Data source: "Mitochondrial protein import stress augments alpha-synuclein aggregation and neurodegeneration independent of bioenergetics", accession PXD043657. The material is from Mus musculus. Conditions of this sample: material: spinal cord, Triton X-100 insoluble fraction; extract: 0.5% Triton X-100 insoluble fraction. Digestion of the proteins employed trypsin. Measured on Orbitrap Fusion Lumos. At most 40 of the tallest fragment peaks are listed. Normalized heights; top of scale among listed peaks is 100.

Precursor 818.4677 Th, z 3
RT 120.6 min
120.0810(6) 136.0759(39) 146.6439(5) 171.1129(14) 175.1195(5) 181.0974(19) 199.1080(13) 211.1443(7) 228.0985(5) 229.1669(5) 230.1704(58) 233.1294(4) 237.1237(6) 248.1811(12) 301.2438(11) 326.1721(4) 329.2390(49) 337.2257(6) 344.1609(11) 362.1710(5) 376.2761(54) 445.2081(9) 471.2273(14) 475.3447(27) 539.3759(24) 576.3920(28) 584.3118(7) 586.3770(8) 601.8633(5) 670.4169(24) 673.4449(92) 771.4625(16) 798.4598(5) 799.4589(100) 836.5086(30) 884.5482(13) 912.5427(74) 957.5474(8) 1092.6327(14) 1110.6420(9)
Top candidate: (+229.16)-VPLMELPTYTGSVYPTVK(+229.16), probability 99%
Mods: a TMT 6/10/11-plex tag on the N-terminus and a TMT 6/10/11-plex tag on K18 | Chemical formula: C109[13C]8H187N21[15N]2O31S | Mass error: +4.9 ppm | Matched intensity: 90% | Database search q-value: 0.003 | Measured neutral mass: 2452.381 Da | Order taken from the database: P2-L3, P7-T8, Y9-V13
What each peak is: 376.2761 -> y_1; 475.3447 -> y_2; 576.3920 -> y_3; 673.4449 -> y_4; 337.2257 -> y_4(2+); 836.5086 -> y_5; 329.2390 -> b_1; 539.3759 -> b_3; 670.4169 -> b_4; 799.4589 -> b_5; 912.5427 -> b_6; 1110.6420 -> b_8; 1092.6327 -> b_8-H2O; 301.2438 -> a_1; 771.4625 -> a_5; 884.5482 -> a_6; 171.1129 -> int PT-CO; 181.0974 -> int PT-H2O; 199.1080 -> int PT; 211.1443 -> int PL; 344.1609 -> int PTY-H2O; 362.1710 -> int PTY; 471.2273 -> int PLME; 584.3118 -> int PLMEL; 136.0759 -> imm. Y; 230.1704 -> tag ion